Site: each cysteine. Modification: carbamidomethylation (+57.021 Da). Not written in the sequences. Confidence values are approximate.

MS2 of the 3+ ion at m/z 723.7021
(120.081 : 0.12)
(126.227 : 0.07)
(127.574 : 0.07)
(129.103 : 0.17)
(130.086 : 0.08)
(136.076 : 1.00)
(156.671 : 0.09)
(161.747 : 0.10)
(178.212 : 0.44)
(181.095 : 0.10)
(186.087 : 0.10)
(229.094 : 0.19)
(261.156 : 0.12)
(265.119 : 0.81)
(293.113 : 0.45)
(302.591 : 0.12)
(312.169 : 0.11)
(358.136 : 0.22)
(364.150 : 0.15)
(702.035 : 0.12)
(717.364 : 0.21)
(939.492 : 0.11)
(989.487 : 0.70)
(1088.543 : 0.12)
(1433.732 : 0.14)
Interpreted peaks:
immonium Y: 136.076
a2: 265.119
b2: 293.113
y1-H2O: 129.103
b3: 364.150
y12: 1433.732
y2: 261.156
y1-NH3: 130.086
Putative IDs:
1. YEAASTIYGPHTLDIYLNK | 60%
Observed mass: 2168.084 Da

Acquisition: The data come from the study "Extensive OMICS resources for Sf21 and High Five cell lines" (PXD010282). Organisms in this study: Spodoptera frugiperda and Trichoplusia ni. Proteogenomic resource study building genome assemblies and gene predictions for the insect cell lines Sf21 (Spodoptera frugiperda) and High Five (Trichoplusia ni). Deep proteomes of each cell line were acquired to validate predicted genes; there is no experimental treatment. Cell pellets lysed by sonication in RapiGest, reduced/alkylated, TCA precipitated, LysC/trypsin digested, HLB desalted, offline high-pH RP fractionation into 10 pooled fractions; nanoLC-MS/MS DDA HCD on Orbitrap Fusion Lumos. Sample details: strain: High Five; material: cells; extract: tryptic peptides, high pH reversed-phase prefractionated; method: MaxQuant Andromeda peak list, HCD FTMS. Proteins were cut into peptides with trypsin. Fragment peaks have been charge-reduced to 1+ wherever their charge could be determined.